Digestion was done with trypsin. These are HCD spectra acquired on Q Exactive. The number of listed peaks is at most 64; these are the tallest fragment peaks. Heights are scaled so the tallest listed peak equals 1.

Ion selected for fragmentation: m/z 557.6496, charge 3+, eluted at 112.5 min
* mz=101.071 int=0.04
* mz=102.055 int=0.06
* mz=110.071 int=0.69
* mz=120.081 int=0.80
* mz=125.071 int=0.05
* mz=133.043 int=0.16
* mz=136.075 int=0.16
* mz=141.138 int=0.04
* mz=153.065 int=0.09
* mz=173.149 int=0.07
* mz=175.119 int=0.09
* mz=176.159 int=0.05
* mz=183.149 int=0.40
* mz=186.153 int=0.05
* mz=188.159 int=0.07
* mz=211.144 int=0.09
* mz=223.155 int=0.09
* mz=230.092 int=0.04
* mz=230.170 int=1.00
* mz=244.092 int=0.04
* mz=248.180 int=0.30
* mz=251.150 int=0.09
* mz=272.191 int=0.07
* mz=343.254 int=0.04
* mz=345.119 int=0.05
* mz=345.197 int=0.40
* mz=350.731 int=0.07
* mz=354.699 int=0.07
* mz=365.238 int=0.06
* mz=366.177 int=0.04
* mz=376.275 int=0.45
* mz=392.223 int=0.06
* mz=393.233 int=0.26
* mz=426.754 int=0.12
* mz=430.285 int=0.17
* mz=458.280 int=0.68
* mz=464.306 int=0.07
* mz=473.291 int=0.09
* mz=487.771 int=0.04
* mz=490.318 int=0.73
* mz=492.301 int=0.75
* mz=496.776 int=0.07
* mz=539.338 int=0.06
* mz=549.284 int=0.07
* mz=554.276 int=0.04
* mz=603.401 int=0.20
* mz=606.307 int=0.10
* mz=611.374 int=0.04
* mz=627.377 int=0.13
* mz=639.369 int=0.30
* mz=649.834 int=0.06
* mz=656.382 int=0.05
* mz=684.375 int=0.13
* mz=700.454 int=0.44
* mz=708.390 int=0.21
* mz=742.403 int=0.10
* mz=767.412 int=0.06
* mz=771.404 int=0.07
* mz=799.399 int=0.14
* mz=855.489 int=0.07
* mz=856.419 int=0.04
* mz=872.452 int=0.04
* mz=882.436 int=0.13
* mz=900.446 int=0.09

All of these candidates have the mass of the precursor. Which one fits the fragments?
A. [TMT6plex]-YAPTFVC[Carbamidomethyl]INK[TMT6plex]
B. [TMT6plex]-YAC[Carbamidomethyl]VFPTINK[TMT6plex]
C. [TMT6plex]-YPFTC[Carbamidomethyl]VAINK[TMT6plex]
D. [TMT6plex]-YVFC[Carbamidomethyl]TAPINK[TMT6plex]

[TMT6plex]-YVFC[Carbamidomethyl]TAPINK[TMT6plex], choice D.

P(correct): 0.99
Peak assignments:
120.08  F immonium
133.04  C(cam) immonium
136.08  Y immonium
183.15  internal PI-CO
211.14  internal PI
230.17  whole tag
350.73  y4^2
365.24  a1
376.28  y1
393.23  b1
464.31  a2
473.29  y2-NH3
490.32  y2
492.30  b2
603.40  y3
611.37  a3
639.37  b3
700.45  y4
771.40  a4
799.40  b4
872.45  a5
882.44  b5-H2O
900.45  b5